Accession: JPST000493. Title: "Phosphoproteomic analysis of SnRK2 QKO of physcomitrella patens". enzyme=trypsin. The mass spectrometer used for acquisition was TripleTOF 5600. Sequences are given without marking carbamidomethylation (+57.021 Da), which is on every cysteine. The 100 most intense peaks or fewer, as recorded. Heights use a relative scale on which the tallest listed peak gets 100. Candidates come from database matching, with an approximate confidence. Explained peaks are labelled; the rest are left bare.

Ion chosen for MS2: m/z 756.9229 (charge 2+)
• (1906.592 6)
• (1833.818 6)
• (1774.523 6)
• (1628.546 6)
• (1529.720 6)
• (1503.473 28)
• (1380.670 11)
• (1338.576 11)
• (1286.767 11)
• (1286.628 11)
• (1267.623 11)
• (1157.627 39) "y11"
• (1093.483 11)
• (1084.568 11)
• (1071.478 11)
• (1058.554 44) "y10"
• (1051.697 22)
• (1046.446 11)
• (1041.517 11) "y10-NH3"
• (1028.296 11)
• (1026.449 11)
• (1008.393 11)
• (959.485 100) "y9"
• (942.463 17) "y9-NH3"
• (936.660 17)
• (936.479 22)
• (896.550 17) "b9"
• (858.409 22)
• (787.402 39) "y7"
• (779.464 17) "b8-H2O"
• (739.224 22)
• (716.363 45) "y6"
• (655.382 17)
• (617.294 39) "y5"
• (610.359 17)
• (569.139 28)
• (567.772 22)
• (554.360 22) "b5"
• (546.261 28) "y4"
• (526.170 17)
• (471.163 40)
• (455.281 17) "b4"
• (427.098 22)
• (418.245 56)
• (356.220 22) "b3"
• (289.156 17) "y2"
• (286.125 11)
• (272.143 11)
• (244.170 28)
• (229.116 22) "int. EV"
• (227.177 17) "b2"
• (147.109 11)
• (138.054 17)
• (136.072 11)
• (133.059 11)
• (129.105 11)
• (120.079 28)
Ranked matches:
1. LIEVVTAAVAQENR, near certain, 99%
Modifications: none
Elemental formula: C65H113N19O22
Precursor mass error: +0.3 ppm
Residues whose order the peaks leave open: T6-A7, Q11-E12, N13-R14